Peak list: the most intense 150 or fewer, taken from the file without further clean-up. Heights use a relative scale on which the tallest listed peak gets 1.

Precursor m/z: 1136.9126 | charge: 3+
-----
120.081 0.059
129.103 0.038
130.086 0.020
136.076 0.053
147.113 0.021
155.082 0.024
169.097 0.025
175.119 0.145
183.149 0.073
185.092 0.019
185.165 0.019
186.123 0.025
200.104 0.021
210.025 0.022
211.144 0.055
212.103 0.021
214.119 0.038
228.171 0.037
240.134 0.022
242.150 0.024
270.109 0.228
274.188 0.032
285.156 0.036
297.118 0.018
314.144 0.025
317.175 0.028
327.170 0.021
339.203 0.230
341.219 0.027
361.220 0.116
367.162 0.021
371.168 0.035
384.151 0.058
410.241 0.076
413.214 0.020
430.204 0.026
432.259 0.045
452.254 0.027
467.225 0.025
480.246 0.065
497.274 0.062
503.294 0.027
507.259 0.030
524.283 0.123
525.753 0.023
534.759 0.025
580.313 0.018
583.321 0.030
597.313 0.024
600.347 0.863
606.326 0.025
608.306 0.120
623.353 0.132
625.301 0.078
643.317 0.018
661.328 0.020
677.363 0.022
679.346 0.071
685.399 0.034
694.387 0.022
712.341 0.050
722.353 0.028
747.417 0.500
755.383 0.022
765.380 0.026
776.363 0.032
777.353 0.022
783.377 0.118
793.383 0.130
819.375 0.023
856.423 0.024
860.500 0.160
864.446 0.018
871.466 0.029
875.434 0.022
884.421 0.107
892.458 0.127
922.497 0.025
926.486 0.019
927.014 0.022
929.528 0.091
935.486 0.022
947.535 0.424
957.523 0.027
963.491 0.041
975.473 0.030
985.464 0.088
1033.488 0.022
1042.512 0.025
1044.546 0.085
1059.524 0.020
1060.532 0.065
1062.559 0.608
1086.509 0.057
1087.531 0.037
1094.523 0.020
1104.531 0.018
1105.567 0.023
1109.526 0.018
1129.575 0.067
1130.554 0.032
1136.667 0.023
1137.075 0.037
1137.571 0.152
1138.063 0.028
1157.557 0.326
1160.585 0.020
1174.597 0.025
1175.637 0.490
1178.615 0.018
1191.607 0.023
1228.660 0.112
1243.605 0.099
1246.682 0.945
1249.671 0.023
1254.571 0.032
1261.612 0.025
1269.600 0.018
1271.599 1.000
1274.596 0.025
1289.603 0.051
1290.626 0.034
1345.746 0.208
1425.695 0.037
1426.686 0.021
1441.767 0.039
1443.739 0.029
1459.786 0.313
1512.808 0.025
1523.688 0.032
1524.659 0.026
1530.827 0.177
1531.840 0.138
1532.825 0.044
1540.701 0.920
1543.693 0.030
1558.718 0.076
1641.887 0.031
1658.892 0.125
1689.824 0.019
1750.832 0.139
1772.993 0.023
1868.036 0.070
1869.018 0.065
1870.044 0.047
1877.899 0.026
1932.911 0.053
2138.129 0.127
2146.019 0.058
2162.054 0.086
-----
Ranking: unidentified
Observed mass: 3407.716 Da

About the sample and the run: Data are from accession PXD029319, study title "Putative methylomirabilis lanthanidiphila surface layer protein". Organism(s): Candidatus Methylomirabilis lanthanidiphila. SDS-boiled, ultracentrifuged S-layer enrichment; urea denaturation, DTT/iodoacetamide, trypsin or chymotrypsin digestion, Oasis HLB desalting; nanoLC C18 gradient, Q Exactive Plus, Top10 DDA. Sample details: material: enriched S-layer patches from bioreactor enrichment culture; medium: nitrite mineral medium with methane; extract: S-layer enrichment (SDS boiling, ultracentrifugation). Peptides were produced with trypsin as the protease.